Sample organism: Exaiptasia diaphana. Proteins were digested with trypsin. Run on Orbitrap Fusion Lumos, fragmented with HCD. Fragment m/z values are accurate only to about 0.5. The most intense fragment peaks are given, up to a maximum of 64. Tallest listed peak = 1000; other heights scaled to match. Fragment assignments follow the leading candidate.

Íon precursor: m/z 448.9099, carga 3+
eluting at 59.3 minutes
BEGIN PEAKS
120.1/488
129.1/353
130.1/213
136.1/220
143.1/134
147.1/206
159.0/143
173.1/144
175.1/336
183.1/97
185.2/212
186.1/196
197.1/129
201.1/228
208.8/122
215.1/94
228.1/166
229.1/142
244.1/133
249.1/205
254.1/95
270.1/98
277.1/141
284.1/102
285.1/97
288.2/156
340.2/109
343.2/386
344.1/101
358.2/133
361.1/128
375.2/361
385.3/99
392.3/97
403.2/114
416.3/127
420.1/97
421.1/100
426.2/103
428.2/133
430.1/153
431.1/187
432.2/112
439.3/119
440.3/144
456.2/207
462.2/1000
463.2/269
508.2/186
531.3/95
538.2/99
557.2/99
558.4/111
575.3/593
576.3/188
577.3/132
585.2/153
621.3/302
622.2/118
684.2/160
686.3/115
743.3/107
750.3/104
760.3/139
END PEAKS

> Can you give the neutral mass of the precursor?
In daltons, 1343.708, from (m/z − 1.00728) × 3.

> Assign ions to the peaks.
- 462.2: y4
- 575.3: y5
- 343.2: b3
- 375.2: y3
- 175.1: y1
- 463.2: y4 iso1
- 456.2: b4
- 576.3: y5 iso1
- 228.1: b2
- 288.2: y2
- 585.2: b5
- 428.2: a4
- 358.2: y3-NH3
- 270.1: y2-H2O

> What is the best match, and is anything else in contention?
VQDLEGQLSSLR
Certainty: secure

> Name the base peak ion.
m/z: 462.2 | Ion: y4 | Description: the last 4 residues (SSLR), charge 1+

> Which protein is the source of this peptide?
Uncharacterized protein (A0A913XQA7), residues 661 to 672.

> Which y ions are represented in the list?
y1, y2, y3, y4 and y5.

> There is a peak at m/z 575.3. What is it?
The peak at m/z 575.3 comes from y5, that is, the last 5 residues (LSSLR), charge 1+.